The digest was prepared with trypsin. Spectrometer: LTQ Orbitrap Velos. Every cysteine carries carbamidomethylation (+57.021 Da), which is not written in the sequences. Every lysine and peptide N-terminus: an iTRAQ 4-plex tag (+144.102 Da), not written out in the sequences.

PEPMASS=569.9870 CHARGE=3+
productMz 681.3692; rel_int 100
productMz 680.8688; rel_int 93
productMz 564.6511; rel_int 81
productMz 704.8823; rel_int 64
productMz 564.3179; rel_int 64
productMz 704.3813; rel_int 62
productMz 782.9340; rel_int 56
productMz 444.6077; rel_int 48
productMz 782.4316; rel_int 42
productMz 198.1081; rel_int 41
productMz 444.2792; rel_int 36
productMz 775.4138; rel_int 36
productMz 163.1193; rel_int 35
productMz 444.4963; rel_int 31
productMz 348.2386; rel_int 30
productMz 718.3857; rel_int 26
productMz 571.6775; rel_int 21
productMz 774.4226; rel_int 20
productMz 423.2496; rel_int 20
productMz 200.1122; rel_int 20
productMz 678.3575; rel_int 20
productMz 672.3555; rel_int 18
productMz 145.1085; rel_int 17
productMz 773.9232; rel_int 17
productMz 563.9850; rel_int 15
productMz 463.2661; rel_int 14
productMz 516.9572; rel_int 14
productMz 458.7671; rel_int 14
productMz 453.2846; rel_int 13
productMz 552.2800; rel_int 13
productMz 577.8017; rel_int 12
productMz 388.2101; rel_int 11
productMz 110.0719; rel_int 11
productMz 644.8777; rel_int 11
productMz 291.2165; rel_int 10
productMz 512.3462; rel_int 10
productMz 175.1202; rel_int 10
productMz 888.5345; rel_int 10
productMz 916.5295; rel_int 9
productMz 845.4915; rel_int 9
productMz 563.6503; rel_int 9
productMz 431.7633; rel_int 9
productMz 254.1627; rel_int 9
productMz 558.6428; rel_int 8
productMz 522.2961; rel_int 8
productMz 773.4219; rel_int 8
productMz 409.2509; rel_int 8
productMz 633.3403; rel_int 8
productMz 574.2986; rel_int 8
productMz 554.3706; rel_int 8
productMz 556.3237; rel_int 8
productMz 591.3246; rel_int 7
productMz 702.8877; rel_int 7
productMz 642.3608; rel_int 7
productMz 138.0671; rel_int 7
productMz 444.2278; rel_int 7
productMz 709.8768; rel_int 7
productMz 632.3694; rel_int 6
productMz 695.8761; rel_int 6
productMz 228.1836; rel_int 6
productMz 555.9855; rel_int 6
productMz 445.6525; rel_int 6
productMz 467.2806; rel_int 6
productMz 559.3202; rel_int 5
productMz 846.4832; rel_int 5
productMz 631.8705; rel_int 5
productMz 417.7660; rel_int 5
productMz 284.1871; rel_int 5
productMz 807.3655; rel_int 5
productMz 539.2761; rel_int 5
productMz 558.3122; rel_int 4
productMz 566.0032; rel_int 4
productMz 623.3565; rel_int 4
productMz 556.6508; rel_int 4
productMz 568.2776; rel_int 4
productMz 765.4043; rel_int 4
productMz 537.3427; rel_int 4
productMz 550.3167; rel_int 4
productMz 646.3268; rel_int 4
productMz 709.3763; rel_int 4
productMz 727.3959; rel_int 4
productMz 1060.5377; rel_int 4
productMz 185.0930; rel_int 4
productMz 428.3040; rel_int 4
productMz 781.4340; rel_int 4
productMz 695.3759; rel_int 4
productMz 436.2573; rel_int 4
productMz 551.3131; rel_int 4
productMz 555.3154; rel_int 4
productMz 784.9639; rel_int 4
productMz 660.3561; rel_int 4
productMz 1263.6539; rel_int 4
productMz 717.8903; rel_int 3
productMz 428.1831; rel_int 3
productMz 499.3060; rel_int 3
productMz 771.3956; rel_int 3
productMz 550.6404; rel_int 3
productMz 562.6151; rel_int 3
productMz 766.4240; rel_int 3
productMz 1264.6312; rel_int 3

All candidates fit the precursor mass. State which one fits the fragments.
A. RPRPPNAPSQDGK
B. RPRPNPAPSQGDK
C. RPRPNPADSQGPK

Result: A, RPRPPNAPSQDGK.

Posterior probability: 99%
Peaks accounted for: 681.3692 b_11++ iso1, 680.8688 b_11++, 564.6511 precursor-NH3+++ iso1, 704.8823 y_12++ iso1, 564.3179 precursor-NH3+++, 704.3813 y_12++, 775.4138 y_6, 348.2386 y_2, 423.2496 b_6-NH3++, 678.3575 y_5, 672.3555 b_11-NH3++, 145.1085 tag ion, 563.9850 precursor-H2O+++, 463.2661 y_3, 458.7671 b_7-NH3++, 577.8017 y_10++, 388.2101 y_6++, 291.2165 y_1, 916.5295 b_7-NH3, 845.4915 b_6-NH3, 431.7633 b_6++, 574.2986 y_4-NH3, 554.3706 b_3, 591.3246 y_4, 709.8768 b_12++ iso1, 695.8761 y_12-H2O++ iso1, 467.2806 b_7++, 559.3202 b_9++, 623.3565 b_10++, 537.3427 b_3-NH3, 550.3167 b_9-H2O++, 709.3763 b_12++, 695.3759 y_12-H2O++, 428.1831 int PSQD